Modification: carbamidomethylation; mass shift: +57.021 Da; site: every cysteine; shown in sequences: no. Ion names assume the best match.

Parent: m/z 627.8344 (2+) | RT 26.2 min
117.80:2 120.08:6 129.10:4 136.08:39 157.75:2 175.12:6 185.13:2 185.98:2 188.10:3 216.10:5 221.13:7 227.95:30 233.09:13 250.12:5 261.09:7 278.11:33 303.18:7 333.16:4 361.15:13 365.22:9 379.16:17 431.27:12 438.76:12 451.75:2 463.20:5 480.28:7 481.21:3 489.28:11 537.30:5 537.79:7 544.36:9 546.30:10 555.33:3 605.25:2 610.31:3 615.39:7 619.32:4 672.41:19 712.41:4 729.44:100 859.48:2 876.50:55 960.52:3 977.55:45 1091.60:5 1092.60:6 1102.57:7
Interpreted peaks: Imm-F = 120.08, Imm-Y = 136.08, y1 = 175.12, int. AL = 185.13, int. NT-CO = 188.10, int. NT = 216.10, a2 = 250.12, b2-NH3 = 261.09, b2 = 278.11, y2 = 303.18, int. FGGA = 333.16, b3-H2O = 361.15, y7²⁺ = 365.22, b3 = 379.16, y3 = 431.27, y8²⁺ = 438.76, y9-H2O²⁺ = 480.28, y9²⁺ = 489.28, y10-H2O²⁺ = 537.30, y10-NH3²⁺ = 537.79, y4 = 544.36, y10²⁺ = 546.30, y5 = 615.39, precursor-NH3²⁺ = 619.32, y6 = 672.41, y7-NH3 = 712.41, y7 = 729.44, y8-NH3 = 859.48, y8 = 876.50, y9-NH3 = 960.52, y9 = 977.55, y10 = 1091.60, y10 isotope = 1092.60
ID: YNTFGGALKQR
Posterior probability: 0.99
PTMs: none | Formula: C56H87N17O16 | Precursor error: +2.1 ppm | Backbone bonds with an ion: 10 of 10 | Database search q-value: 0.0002 | Order not fixed by the main ion series: none

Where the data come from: Species in the dataset: Mus musculus and Heterocephalus glaber. Tissue homogenized in RIPA, SDS-PAGE, gel bands (22-65 kDa) excised, reduced, alkylated, trypsin digested, StageTip cleanup; nanoLC C18 on Orbitrap Exploris 480 with FAIMS (-40/-60 V), DDA top 12. Proteins were proteolysed with trypsin. Precursors were fragmented using HCD; instrument: Orbitrap Exploris 480.